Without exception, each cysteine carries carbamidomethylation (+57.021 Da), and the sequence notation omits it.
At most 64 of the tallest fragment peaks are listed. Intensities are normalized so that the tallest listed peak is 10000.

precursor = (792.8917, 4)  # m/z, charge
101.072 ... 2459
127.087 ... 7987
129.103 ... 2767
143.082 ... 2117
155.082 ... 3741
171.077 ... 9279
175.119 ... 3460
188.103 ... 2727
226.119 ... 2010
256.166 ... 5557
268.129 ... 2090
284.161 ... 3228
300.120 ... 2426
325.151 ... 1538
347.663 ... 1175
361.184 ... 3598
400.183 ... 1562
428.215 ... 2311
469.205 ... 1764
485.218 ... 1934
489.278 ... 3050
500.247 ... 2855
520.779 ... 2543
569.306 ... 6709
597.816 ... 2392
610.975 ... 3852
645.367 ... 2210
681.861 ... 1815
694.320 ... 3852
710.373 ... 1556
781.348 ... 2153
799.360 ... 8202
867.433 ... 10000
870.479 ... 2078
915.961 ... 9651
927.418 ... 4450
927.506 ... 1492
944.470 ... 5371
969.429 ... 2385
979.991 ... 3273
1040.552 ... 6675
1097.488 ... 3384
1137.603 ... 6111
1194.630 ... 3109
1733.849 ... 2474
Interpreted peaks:
* 175.119 = y1
* 361.184 = y3
* 489.278 = y4
* 645.367 = y6
* 870.479 = y8
* 927.506 = y9
* 1040.552 = y10
* 520.779 = y10 2+
* 1137.603 = y11
* 569.306 = y11 2+
* 1194.630 = y12
* 597.816 = y12 2+
* 681.861 = y14 2+
* 710.373 = y15 2+
* 1733.849 = y19
* 867.433 = y19 2+
* 915.961 = y20 2+
* 610.975 = y20 3+
* 944.470 = y21 2+
* 979.991 = y22 2+
* 799.360 = b9
* 400.183 = b9 2+
* 927.418 = b11
* 1097.488 = b13
* 781.348 = b9-H2O
* 101.072 = a2
* 127.087 = internal GP-CO
* 143.082 = internal P[Oxidation]G-CO
* 155.082 = internal GP
* 171.077 = internal P[Oxidation]G
* 226.119 = internal PQ
* 268.129 = internal GPP[Oxidation]
* 284.161 = internal P[Oxidation]GI
* 300.120 = internal P[Oxidation]GE
* 325.151 = internal GPP[Oxidation]G
* 428.215 = internal P[Oxidation]GEK
* 469.205 = internal PP[Oxidation]GGSG
Proposed sequence: GAP[Oxidation]GEKGEGGAP[Oxidation]GIAGPP[Oxidation]GGSGPAGPP[Oxidation]GPQGVKGER
Probability correct: 0.60
Alternatives: something unlisted, probability 0.40
Measured neutral mass: 3167.538 Da

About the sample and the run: The specimen is from Equus caballus. Recorded for this sample: material: synovial fluid; extract: native (no depletion). The peptides result from digestion with trypsin. Instrument of acquisition: Q Exactive.